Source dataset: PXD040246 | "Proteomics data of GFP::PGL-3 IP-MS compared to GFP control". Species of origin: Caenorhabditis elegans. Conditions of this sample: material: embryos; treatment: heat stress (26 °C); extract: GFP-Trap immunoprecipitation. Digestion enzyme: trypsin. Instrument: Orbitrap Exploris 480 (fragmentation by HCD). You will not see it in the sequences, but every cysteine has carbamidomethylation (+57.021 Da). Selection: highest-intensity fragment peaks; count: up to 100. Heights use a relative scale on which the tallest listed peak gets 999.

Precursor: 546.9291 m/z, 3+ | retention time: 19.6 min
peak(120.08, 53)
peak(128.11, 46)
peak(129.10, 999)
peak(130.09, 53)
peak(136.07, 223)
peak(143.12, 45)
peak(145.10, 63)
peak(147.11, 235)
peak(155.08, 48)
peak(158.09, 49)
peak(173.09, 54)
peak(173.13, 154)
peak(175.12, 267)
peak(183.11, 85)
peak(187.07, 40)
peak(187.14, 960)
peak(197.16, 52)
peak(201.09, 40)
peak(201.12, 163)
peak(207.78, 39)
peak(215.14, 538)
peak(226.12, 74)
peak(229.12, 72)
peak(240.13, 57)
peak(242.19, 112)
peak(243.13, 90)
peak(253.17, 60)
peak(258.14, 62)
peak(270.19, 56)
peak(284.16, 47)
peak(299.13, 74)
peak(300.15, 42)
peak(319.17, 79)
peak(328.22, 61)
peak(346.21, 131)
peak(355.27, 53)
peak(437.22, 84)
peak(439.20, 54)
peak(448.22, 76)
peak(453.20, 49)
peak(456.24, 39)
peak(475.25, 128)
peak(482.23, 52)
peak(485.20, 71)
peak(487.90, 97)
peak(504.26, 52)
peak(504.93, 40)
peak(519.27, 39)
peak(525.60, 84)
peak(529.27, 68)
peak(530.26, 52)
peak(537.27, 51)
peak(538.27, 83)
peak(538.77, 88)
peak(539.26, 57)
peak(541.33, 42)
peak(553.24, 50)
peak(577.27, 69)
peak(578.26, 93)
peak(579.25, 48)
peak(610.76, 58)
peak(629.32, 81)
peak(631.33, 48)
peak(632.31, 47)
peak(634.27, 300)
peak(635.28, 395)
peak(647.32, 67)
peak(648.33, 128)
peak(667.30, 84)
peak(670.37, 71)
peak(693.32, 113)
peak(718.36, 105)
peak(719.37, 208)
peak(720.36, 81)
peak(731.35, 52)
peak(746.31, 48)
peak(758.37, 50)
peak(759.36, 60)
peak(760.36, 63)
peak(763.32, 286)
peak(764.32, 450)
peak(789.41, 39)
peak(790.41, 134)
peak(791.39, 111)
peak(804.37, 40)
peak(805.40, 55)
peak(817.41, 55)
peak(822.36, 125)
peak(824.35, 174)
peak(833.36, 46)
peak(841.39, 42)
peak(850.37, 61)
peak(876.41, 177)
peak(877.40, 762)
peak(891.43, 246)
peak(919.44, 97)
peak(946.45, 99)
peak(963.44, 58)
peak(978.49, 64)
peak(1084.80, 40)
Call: LKLDAEM[+15.9949]EM[+15.9949]AEAQK
Certainty: strong
Other possibilities: none
PTMs: oxidation on M7 and oxidation on M9
Elemental formula: C67H115N17O26S2
Explained intensity: 21%
Protein match: Armadillo-type protein (CELE_Y38E10A.22, H2KMK6)
Observed mass: 1637.765 Da
Identified fragments: 129.10 y_1-H2O; 147.11 y_1; 346.21 y_3; 475.25 y_4; 822.36 y_7; 693.32 y_6; 242.19 b_2; 946.45 b_8; 629.32 y_6-CH4SO; 485.20 y_8²⁺; 670.37 b_6; 258.14 y_2-NH3; 817.41 b_7; 355.27 b_3; 130.09 y_1-NH3; 758.37 y_7-CH4SO; 541.33 b_5